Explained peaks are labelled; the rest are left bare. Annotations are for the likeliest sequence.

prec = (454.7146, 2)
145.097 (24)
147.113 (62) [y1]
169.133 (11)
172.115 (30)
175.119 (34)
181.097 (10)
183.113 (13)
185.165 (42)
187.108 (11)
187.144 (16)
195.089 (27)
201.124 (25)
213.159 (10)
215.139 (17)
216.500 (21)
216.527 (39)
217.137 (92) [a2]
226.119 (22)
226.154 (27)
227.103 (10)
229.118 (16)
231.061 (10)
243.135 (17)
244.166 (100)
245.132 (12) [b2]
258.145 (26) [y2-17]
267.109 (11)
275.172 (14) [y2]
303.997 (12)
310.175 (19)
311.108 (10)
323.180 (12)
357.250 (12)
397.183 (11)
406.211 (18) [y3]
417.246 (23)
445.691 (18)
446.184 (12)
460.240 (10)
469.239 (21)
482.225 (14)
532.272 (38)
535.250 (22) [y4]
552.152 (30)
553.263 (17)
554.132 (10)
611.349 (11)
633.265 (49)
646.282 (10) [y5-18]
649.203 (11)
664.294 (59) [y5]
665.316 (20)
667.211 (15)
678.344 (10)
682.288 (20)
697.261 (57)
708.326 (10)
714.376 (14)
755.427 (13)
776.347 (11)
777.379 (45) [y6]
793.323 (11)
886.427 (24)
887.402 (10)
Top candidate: MLEEMQK (99%)
Elemental formula: C37H65N9O13S2 | Calculated monoisotopic mass: 907.4143 Da | Precursor error: +0.4 ppm | Intensity explained: 25% | Protein match: LOC781710 protein (LOC781710, Q0II27) | Location: 541-547 | Taxon: Bos taurus

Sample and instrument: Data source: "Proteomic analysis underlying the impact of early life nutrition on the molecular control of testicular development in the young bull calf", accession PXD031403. The origin of the sample is Bos taurus. Sample conditions: material: testes parenchyma. Digest: trypsin. The measurements used Q Exactive as the mass spectrometer and HCD for fragmentation.